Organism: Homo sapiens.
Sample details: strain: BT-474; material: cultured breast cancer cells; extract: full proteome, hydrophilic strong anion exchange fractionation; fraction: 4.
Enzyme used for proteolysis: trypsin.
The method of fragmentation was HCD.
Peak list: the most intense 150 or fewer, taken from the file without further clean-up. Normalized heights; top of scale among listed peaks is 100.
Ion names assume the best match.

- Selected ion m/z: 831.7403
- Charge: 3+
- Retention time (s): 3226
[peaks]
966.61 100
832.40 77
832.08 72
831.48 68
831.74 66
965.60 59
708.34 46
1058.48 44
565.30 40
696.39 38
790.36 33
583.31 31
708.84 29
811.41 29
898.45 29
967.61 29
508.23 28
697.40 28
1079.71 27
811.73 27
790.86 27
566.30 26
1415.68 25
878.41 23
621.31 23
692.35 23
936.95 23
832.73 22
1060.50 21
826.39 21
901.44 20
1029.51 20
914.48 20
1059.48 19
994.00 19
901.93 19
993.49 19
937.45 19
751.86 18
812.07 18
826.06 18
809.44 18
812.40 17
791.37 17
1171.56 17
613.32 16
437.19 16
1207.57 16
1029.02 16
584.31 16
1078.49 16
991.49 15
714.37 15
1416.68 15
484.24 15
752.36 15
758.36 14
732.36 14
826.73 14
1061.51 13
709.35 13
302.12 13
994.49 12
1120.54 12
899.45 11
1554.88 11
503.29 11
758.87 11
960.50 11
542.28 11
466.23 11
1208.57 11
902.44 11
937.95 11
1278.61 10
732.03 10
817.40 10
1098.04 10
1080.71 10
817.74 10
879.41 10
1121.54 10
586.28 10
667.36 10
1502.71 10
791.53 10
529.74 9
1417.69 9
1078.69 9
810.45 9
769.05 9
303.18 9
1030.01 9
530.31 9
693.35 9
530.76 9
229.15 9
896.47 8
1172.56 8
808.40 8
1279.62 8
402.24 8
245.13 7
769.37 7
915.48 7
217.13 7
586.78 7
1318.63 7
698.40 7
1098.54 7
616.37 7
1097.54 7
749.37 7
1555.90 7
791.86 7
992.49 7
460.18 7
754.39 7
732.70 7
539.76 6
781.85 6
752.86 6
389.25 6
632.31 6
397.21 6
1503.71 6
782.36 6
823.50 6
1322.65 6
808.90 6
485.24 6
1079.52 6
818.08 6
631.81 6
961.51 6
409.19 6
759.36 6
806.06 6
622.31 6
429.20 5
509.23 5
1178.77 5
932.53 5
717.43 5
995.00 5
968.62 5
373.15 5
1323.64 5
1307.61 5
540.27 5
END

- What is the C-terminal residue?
  Arginine (R)

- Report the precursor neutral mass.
  2492.199 Da, found by subtracting 1.00728 from the m/z and multiplying the difference by 3.

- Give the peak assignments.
  int PF-CO 217.13, int PF 245.13, y2 303.18, y7-H2O^2 397.21, y3 402.24, a3 409.19, b3 437.19, b4 508.23, b4 13C 509.23, y9^2 529.74, y4 530.31, b10-H2O^2 530.76, b10^2 539.76, y10^2 586.28, y10^2 13C 586.78, b5 621.31, b5 13C 622.31, y5 667.36, b6 692.35, b6 13C 693.35, y12^2 708.34, y12^2 13C 708.84, y12^2 13C2 709.35, y20^3 732.03, y20^3 13C 732.36, y20^3 13C2 732.70, b7 749.37, y13^2 751.86, y13^2 13C 752.36, y13^2 13C2 752.86, y6 754.39, y14^2 808.40, y14^2 13C 808.90, y7 811.41, precursor-NH3^3 826.06, precursor-NH3^3 13C 826.39, precursor-NH3^3 13C2 826.73, precursor^3 831.74, b8 878.41, b8 13C 879.41, y8 898.45, y8 13C 899.45, y16^2 901.44, y16^2 13C 901.93, y16^2 13C2 902.44, y17^2 936.95, y17^2 13C 937.45, y17^2 13C2 937.95, b9 991.49, b9 13C 992.49, y18^2 993.49, y18^2 13C 994.00, y18^2 13C2 994.49, y18^2 13C3 995.00, y19^2 1029.02, y19^2 13C 1029.51, y19^2 13C2 1030.01, y9 1058.48, y9 13C 1059.48, b10-H2O 1060.50, b10-H2O 13C 1061.51, y20^2 1097.54, y20^2 13C 1098.04, y20^2 13C2 1098.54, y10 1171.56, y10 13C 1172.56, y11 1318.63, b12 1322.65, y12 1415.68, y12 13C 1416.68, y12 13C2 1417.69, y13 1502.71, y13 13C 1503.71

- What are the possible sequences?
  (carb)-QQHALAGEISPFLC(cam)SGSHQVQR
How sure: very high, 99%